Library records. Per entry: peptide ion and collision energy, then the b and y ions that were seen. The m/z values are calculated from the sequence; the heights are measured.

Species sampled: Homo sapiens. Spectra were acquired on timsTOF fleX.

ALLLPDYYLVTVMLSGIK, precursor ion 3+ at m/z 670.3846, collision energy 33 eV
848.491 [95] "y8" | 947.559 [1000] "y9" |
949.503 [657] "b8" | 1060.643 [276] "y10" |
1062.587 [514] "b9" | 1223.707 [248] "y11"

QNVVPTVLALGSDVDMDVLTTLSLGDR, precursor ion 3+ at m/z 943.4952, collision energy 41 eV
862.463 [800] "y8" | 922.536 [854] "b9" |
975.547 [1000] "y9" | 1035.620 [455] "b10" |
1092.641 [509] "b11" | 1393.769 [182] "b14"

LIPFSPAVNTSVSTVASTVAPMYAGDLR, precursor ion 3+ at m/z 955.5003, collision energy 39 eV
869.446 [461] "y17++" | 922.445 [322] "y8" |
993.482 [1000] "y9" | 1092.551 [409] "y10" |
1193.598 [104] "y11" | 1280.630 [557] "y12"

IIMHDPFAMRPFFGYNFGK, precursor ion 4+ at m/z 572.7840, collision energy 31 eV
685.330 [467] "y6" | 839.914 [760] "y14++" |
897.427 [1000] "y15++" | 912.442 [547] "b15++" |
965.956 [573] "y16++" | 979.467 [493] "y8"

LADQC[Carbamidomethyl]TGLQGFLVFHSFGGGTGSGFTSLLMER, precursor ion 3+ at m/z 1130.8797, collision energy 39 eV
859.398 [354] "b8" | 887.933 [717] "b16++" |
961.467 [263] "b17++" | 987.456 [121] "b9" |
989.978 [586] "b18++" | 994.470 [545] "y19++" |
996.518 [303] "y8" | 1044.004 [950] "y20++" |
1044.478 [424] "b10" | 1046.999 [717] "b20++" |
1053.540 [1000] "y9" | 1097.523 [525] "b21++" |
1100.546 [606] "y21++" | 1202.591 [657] "y23++" |
1323.163 [616] "y25++" | 1403.699 [404] "b13"

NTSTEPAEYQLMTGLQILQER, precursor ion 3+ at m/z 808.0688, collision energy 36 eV
899.531 [292] "y7" | 945.493 [831] "y16++" |
956.552 [1000] "y8" | 1010.014 [523] "y17++" |
1057.600 [969] "y9" | 1104.054 [892] "y19++" |
1121.475 [984] "b10" | 1188.641 [800] "y10"

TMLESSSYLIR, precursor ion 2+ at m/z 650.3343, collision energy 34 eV
649.286 [258] "b6" | 825.446 [169] "y7" |
954.489 [1000] "y8" | 1012.466 [89] "b9" |
1067.573 [919] "y9"

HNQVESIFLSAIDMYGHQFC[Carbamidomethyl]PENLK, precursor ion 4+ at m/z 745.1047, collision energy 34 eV
608.279 [185] "b5" | 727.867 [530] "b13++" |
760.366 [152] "y6" | 762.342 [232] "y12++" |
808.395 [166] "b7" | 819.856 [79] "y13++" |
876.398 [265] "y14++" | 907.434 [166] "y7" |
911.916 [437] "y15++" | 955.432 [1000] "y16++" |
955.463 [974] "b8" | 1011.974 [589] "y17++" |
1035.493 [298] "y8" | 1068.547 [324] "b9" |
1085.508 [364] "y18++" | 1172.552 [139] "y9" |
1229.573 [146] "y10"

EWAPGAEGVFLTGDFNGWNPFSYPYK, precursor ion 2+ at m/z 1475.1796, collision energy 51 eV
897.410 [196] "b9" | 901.445 [216] "y7" |
1015.488 [1000] "y8" | 1044.479 [412] "b10" |
1157.563 [490] "b11"

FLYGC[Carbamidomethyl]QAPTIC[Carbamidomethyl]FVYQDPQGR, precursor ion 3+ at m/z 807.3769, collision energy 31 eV
826.398 [1000] "y14++" | 840.371 [828] "b7" |
863.401 [431] "y7" | 937.424 [569] "b8" |
962.469 [655] "y8" | 970.443 [828] "y16++" |
998.954 [1000] "y17++" | 1038.471 [776] "b9" |
1109.537 [983] "y9" | 1151.555 [483] "b10"

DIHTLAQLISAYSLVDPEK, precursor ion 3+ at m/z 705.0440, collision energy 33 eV
779.405 [155] "b7" | 874.477 [310] "y16++" |
892.489 [944] "b8" | 950.483 [507] "y8" |
1005.573 [1000] "b9" | 1021.520 [887] "y9" |
1092.605 [535] "b10" | 1108.552 [338] "y10"

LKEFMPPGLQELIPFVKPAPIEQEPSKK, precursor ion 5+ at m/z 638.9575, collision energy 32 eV
847.977 [764] "y15++" | 900.465 [1000] "b8" |
1013.549 [800] "b9" | 1055.573 [836] "y9" |
1141.607 [491] "b10" | 1271.718 [491] "y23++"

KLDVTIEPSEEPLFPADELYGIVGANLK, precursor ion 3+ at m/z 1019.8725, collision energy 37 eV
908.996 [480] "y17++" | 934.536 [805] "y9" |
973.517 [792] "y18++" | 1005.999 [338] "b18++" |
1038.038 [571] "y19++" | 1047.620 [390] "y10" |
1062.541 [1000] "b19++" | 1130.081 [299] "y21++" |
1144.073 [636] "b20++" | 1241.626 [130] "b11"